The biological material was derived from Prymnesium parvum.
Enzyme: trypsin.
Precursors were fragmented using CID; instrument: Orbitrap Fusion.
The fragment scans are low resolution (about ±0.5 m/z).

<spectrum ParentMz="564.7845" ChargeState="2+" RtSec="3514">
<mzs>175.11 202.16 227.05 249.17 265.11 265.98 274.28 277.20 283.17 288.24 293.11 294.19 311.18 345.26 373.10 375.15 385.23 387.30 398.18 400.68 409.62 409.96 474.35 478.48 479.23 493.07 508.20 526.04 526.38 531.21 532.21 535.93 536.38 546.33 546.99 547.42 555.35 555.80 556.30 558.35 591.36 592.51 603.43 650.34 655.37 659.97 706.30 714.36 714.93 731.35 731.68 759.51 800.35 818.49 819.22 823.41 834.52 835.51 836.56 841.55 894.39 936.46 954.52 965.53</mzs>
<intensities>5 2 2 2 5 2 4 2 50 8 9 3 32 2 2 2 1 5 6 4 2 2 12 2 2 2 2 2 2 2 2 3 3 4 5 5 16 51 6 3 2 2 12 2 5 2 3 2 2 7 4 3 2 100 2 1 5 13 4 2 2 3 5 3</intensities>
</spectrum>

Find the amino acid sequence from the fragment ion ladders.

At charge 2+, a precursor m/z of 564.7845 gives a neutral mass of 1127.554 Da.

Reading from the C-terminal end, the y series starts at water plus a proton (19.018):
y1 175.11: +156.09 = R
y2 288.24: +113.13 = L/I
y3 387.30: +99.06 = V
y4 474.35: +87.05 = S
y5 603.43: +129.08 = E
y6 731.35: +127.92 = K/Q
y7 818.49: +87.14 = S
y8 965.53: +147.04 = F
MH+ exceeds the last y ion by 163.03, corresponding to Y

b series (read from the N-terminus; start 1.007, a proton):
b2 311.18: +310.17 = a gap, perhaps F + Y, or M(+15.99) + Y
b3 398.18: +87.00 = S
b4 526.38: +128.20 = K/Q
b5 655.37: +128.99 = E
b(n) 954.52: +299.15 = a gap, perhaps L/I + W
Gap from the last b ion to MH+ - H2O: 156.03 = R

The peptide assignment is YFSQESVIR, for which the calculated mass is 1127.561 Da. Note that the steps do not separate L from I or K from Q.

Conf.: 99%
Identified fragments: 175.11 y1, 283.17 a2, 288.24 y2, 293.11 b2-18, 311.18 b2, 387.30 y3, 398.18 b3, 474.35 y4, 508.20 b4-18, 526.38 b4, 555.80 precursor-18^2, 603.43 y5, 655.37 b5, 731.35 y6, 818.49 y7, 823.41 b7-18, 936.46 b8-18, 954.52 b8, 965.53 y8